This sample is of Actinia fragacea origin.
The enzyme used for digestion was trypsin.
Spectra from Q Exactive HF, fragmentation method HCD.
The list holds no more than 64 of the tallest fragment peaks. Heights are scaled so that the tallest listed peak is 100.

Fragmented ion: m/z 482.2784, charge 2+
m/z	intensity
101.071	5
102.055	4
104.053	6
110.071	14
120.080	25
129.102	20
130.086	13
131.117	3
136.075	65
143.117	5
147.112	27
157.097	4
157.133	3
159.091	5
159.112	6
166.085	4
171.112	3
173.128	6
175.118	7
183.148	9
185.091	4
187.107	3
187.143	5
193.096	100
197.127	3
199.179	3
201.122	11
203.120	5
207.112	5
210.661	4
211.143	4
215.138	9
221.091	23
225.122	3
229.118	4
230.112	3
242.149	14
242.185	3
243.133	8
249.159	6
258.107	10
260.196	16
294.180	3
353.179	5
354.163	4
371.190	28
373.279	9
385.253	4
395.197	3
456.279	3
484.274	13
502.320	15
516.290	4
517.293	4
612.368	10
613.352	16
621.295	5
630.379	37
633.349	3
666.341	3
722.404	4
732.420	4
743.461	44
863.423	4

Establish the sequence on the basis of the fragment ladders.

Neutral precursor mass: 962.542 Da, from m/z 482.2784 at charge 2+.

y ladder from the C-terminus, baseline water + proton = 19.018:
y1 147.112: +128.094 = K
y2 260.196: +113.084 = L/I
y3 373.279: +113.083 = L/I
y4 502.320: +129.041 = E
y5 630.379: +128.059 = Q
y6 743.461: +113.082 = L/I
Last y ion to whole peptide (MH+): 220.09 = a gap, perhaps G + Y

Partial sequence: [220.09 Da]LQELLK. Any L could be I.

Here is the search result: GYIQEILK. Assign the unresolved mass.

The gap of 220.09 is GY, calculated 220.085.
Its calculated mass is 962.544 Da, and the precursor gives 962.542.

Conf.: 99%
Fragment matches: 101.071: imm(Q) | 102.055: imm(E) | 129.102: y1-H2O | 130.086: y1-NH3 | 136.075: imm(Y) | 147.112: y1 | 193.096: a2 | 215.138: int. EI-CO | 221.091: b2 | 225.122: int. EI-H2O | 230.112: int. QE-CO | 242.149: int. IQ | 242.185: y2-H2O | 243.133: int. EI | 258.107: int. QE | 260.196: y2 | 353.179: int. IQE-H2O | 371.190: int. IQE | 373.279: y3 | 484.274: int. IQEI | 502.320: y4 | 612.368: y5-H2O | 613.352: y5-NH3 | 630.379: y5 | 743.461: y6